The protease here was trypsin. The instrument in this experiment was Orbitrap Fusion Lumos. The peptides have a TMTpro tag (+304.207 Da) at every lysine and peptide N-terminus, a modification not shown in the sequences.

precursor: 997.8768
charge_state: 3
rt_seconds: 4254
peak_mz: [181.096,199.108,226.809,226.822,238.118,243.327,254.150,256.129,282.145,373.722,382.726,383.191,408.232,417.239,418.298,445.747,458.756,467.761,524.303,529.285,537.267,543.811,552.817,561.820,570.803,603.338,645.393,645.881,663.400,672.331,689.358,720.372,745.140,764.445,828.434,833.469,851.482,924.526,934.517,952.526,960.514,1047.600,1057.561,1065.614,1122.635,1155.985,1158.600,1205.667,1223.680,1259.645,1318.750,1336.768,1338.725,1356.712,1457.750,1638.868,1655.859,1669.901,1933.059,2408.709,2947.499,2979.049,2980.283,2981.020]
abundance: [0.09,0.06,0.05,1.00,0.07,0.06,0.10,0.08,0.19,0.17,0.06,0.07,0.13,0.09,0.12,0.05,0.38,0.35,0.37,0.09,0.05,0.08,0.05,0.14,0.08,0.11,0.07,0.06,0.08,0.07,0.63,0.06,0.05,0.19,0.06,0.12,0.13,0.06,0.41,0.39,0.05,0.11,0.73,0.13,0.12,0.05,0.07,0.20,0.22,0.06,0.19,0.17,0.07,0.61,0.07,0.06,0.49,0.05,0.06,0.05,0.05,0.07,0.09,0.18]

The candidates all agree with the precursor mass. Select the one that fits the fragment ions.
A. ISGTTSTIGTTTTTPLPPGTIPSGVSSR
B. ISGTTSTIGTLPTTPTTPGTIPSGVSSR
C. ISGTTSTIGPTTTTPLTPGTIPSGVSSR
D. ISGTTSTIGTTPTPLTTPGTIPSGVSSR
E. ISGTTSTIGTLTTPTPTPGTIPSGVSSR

Candidate B, ISGTTSTIGTLPTTPTTPGTIPSGVSSR.

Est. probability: 0.99
Fragment ions: 181.096 (internal-PT-H2O), 199.108 (internal-PT), 238.118 (internal-TPG-H2O), 256.129 (internal-TPG), 418.298 (b1), 529.285 (y11^2), 570.803 (y12-H2O^2), 645.393 (b4-H2O), 663.400 (b4), 672.331 (y7-NH3), 689.358 (y7), 720.372 (y15-H2O^2), 764.445 (b5), 828.434 (y17^2), 833.469 (b6-H2O), 851.482 (b6), 924.526 (a7), 934.517 (b7-H2O), 952.526 (b7), 960.514 (y10), 1047.600 (b8-H2O), 1057.561 (y11), 1065.614 (b8), 1122.635 (b9), 1158.600 (y12), 1205.667 (b10-H2O), 1223.680 (b10), 1259.645 (y13), 1318.750 (b11-H2O), 1336.768 (b11), 1356.712 (y14), 1457.750 (y15), 1655.859 (y17)